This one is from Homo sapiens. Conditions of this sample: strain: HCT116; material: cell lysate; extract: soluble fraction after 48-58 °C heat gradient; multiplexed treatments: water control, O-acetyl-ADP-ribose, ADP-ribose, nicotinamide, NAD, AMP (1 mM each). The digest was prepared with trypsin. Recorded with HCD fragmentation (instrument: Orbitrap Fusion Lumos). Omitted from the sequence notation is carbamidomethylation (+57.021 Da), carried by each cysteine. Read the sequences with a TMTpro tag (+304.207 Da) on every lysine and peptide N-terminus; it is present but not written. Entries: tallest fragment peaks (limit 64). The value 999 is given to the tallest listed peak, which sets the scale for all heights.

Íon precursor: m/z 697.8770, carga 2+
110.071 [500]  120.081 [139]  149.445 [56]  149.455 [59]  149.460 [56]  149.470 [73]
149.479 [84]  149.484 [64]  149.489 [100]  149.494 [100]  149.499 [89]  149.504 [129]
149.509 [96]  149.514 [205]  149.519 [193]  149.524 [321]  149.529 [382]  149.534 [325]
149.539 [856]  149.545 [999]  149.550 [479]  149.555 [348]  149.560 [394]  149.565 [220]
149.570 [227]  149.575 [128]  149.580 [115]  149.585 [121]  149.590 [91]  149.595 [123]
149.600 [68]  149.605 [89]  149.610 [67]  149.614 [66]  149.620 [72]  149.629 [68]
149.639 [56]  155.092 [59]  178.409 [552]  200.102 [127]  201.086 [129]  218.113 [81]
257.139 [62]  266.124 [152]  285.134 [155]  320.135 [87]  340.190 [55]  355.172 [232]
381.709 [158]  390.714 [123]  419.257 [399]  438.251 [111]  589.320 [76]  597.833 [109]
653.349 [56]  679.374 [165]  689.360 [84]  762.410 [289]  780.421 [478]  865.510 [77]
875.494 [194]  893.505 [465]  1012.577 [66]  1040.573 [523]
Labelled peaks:
| m/z | ion |
|---|---|
| 218.11 | y2 |
| 355.17 | y3 |
| 419.26 | b1 |
| 679.37 | b3 |
| 780.42 | b4 |
| 893.51 | b5 |
| 1040.57 | b6 |
| 589.32 | b7(2+) |
| 653.35 | b8(2+) |
| 200.10 | y2-18 |
| 201.09 | y2-17 |
| 762.41 | b4-18 |
| 875.49 | b5-18 |
| 865.51 | a5 |
| 1012.58 | a6 |
| 689.36 | prec-17(2+) |
| 110.07 | imm. H |
| 120.08 | imm. F |
Possible peptides:
1. NPYTIFHQA (very likely)
Modified residues: only the fixed ones; Molecular formula: C59[13C]7H96N14[15N]2O17; Theoretical neutral mass: 1393.7315 Da; Precursor error: +5.7 ppm; Backbone bonds with an ion: 7 of 8; Protein match: Small ribosomal subunit protein uS7m (MRPS7, Q9Y2R9); Position in protein: 140-148; Observed mass: 1393.739 Da; Termini: one end was not made by the enzyme; Residues the ladder does not order: P2-Y3